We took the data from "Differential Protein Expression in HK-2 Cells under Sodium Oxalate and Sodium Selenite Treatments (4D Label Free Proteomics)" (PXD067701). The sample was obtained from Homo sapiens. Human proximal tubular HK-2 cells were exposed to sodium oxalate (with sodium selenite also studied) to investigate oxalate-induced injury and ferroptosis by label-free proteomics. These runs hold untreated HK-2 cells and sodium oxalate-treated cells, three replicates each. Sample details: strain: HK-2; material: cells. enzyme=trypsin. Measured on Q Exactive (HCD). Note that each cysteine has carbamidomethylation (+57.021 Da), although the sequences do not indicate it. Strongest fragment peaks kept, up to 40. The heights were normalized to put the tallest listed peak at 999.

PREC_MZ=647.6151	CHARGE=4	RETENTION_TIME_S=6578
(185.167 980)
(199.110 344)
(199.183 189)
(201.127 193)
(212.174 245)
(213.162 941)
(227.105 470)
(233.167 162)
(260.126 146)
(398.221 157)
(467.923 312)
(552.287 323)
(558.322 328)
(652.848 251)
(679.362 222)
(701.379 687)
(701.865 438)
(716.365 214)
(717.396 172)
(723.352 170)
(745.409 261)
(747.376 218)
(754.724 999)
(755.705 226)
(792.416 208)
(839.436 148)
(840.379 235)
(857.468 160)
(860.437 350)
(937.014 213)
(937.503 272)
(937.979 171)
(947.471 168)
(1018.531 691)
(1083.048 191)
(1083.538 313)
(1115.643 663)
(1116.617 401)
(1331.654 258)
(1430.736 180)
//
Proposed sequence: VLLPEYGGTKVVLDDKDYFLFR (prob. 90%)
Calculated monoisotopic mass: 2586.3734 Da
Intensity explained: 50%
Protein's organism: Homo sapiens
Residues the ladder does not order: V1-L2, G7-V11, L13-D14, D15-K16, Y18-R22
Labelled peaks:
a2+	185.167
internal-PE-CO	199.110
b2+	213.162
internal-PE	227.105
y8++	552.287
y17+++	679.362
y5+	745.409
y19+++	754.724
y20+++	792.416
y6+	860.437
y16++	937.014
y17++	1018.531
y18++	1083.048
y10+	1331.654
y11+	1430.736